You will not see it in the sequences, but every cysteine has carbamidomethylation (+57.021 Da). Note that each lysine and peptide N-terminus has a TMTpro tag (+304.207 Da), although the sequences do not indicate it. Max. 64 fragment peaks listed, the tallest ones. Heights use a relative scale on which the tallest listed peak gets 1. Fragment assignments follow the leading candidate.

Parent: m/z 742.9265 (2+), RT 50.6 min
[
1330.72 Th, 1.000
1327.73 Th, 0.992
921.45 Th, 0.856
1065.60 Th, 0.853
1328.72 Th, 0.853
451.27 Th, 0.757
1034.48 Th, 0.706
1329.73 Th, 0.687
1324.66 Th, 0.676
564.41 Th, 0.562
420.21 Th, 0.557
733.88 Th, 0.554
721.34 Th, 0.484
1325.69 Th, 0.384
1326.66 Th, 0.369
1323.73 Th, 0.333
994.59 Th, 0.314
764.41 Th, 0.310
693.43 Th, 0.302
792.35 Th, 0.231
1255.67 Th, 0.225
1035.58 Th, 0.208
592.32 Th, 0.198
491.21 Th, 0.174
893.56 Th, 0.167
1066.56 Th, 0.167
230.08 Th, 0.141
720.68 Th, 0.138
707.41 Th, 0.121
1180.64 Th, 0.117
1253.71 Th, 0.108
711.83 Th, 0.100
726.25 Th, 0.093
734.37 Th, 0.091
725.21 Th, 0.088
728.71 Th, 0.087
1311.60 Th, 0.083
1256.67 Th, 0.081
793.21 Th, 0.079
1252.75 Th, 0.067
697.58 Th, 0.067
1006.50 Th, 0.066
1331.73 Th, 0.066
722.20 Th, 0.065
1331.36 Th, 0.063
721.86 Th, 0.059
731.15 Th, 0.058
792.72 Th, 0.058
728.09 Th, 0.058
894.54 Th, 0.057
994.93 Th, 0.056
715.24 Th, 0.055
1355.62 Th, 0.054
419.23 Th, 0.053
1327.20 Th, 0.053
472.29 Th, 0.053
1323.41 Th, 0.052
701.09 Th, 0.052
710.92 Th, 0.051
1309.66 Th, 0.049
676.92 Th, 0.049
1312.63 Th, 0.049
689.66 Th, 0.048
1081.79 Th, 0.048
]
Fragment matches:
451.27  y1
564.41  y2
693.43  y3
764.41  y4
893.56  y5
994.59  y6
1065.60  y7
420.21  b1
491.21  b2
592.32  b3
721.34  b4
792.35  b5
921.45  b6
1034.48  b7
1006.50  a7
733.88  prec-18^2
894.54  y5 M+1
1035.58  b7 M+1
1066.56  y7 M+1
Top hit: DATEAEIK, probability 99%
Calculated mass: 1483.8379 Da | Share of listed intensity explained: 48% | Cleavages seen: 7 of 7 | Source protein: Chaperone protein DnaJ (dnaJ, A0A291QCA4) | Measured neutral mass: 1483.838 Da | Residues the ladder does not order: none

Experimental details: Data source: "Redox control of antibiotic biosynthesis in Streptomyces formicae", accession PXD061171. Sample species: Streptomyces formicae. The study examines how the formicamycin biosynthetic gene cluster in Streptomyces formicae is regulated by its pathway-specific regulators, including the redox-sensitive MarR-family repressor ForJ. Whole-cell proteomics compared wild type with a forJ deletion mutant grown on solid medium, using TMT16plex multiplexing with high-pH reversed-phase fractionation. The sample: material: whole-cell biomass; medium: SFM agar; time: 5 days growth. The protease here was trypsin. Spectra from Orbitrap Eclipse, fragmentation method CID. Low-resolution MS/MS; allow 0.5 m/z on fragment masses.